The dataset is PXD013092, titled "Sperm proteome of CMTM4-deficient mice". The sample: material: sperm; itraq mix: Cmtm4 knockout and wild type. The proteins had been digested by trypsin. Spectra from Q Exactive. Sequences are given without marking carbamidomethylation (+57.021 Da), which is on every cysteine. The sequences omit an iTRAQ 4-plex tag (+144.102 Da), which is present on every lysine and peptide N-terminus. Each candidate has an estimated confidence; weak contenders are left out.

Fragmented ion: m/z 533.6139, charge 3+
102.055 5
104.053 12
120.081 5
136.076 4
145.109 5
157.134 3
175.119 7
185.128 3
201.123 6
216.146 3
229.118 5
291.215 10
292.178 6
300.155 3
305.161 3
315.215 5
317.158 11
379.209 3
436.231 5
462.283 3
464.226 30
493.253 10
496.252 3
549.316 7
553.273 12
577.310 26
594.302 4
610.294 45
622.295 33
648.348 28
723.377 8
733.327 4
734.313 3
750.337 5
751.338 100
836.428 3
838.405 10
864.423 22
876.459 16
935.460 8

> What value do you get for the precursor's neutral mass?
1597.820 Da, from (m/z − 1.00728) × 3.

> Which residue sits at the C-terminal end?
It is arginine (R).

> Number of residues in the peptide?
Residues: 14.

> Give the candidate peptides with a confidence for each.
GDFIALDLGGSSFR (high)

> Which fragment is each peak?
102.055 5 n/a
104.053 12 n/a
120.081 5 imm. F
136.076 4 n/a
145.109 5 tag ion
157.134 3 IA-CO internal
175.119 7 y1
185.128 3 IA internal
201.123 6 LD-CO internal
216.146 3 n/a
229.118 5 LD internal
291.215 10 n/a
292.178 6 n/a
300.155 3 ALD internal
305.161 3 y2-NH3
315.215 5 n/a
317.158 11 b2
379.209 3 y11³⁺
436.231 5 a3
462.283 3 n/a
464.226 30 b3
493.253 10 n/a
496.252 3 y4
549.316 7 a4
553.273 12 y5
577.310 26 b4
594.302 4 n/a
610.294 45 y6
622.295 33 n/a
648.348 28 b5
723.377 8 y7
733.327 4 n/a
734.313 3 n/a
750.337 5 n/a
751.338 100 n/a
836.428 3 n/a
838.405 10 y8
864.423 22 n/a
876.459 16 b7
935.460 8 n/a